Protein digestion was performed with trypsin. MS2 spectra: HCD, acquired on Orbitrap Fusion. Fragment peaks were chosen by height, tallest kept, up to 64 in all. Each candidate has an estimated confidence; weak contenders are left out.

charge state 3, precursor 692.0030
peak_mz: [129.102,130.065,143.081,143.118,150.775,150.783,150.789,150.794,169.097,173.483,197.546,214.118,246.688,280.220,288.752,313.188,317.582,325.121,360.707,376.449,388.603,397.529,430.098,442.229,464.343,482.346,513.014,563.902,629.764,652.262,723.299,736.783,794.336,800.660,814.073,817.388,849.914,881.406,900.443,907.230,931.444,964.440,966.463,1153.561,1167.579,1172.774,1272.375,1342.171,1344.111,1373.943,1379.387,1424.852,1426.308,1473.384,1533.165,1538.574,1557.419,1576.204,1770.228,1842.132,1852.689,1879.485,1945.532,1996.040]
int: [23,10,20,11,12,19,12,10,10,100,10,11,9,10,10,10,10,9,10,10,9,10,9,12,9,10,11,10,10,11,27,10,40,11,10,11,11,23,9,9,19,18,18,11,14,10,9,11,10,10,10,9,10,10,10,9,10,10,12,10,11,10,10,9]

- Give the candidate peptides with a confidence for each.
  AAAVEAKPDWAGLAAEM(ox)DNK
How sure: almost certain, 99%

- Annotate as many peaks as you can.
  129.102 is y1-H2O, 143.081 is b2, 214.118 is b3, 313.188 is b4, 360.707 is b8-H2O²⁺, 442.229 is b5, 652.262 is y5, 723.299 is y6, 794.336 is y7, 849.914 is b17²⁺, 881.406 is y16²⁺, 900.443 is y9-CH4SO, 964.440 is y9, 966.463 is y18²⁺, 1167.579 is b12

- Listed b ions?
  b2, b3, b4, b5, b12 and b17.